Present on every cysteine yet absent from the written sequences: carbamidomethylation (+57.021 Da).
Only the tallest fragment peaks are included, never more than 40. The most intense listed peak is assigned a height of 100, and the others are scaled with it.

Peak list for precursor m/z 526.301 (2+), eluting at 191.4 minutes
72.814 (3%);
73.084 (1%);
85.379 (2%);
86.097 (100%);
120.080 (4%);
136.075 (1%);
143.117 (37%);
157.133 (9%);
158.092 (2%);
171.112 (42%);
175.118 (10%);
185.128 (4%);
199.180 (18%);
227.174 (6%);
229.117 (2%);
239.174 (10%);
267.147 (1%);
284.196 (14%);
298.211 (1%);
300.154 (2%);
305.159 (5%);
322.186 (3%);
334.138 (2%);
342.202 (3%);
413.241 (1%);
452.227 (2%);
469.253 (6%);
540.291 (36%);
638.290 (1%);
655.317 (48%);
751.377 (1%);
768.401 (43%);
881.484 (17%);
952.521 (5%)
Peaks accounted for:
86.097 immonium L/I
655.317 y5
768.401 y6
171.112 b2
143.117 a2
540.291 y4
199.180 int(IL-CO)
881.484 y7
284.196 b3
175.118 y1
157.133 int(AI-CO)
227.174 int(IL)
469.253 y3
305.159 y2-NH3
952.521 y8
120.080 immonium F
185.128 int(AI)
322.186 y2
342.202 int(ILD)
452.227 y3-NH3
334.138 int(DAF)
229.117 int(LD)
300.154 int(LDA)
158.092 y1-NH3
638.290 y5-NH3
298.211 int(AIL)
751.377 y6-NH3
Candidate peptides:
* VAILDAFFR, probability 0.99
Calculated monoisotopic mass: 1050.5862 Da | Matched intensity: 96% | Cleavages seen: 8 of 8 | Termini: one end was not made by the enzyme | Order taken from the database: none

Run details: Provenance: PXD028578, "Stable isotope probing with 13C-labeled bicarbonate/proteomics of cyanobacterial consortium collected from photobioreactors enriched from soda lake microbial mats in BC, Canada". In terms of species, the sample is from Phormidium sp. OSCR. Experimental condition: material: cell pellet; treatment: 13C-bicarbonate (2% 13C); setting: stirred photobioreactor, 16:8 h light:dark. Digestion protease: trypsin. MS instrument: Q Exactive | fragmentation: HCD.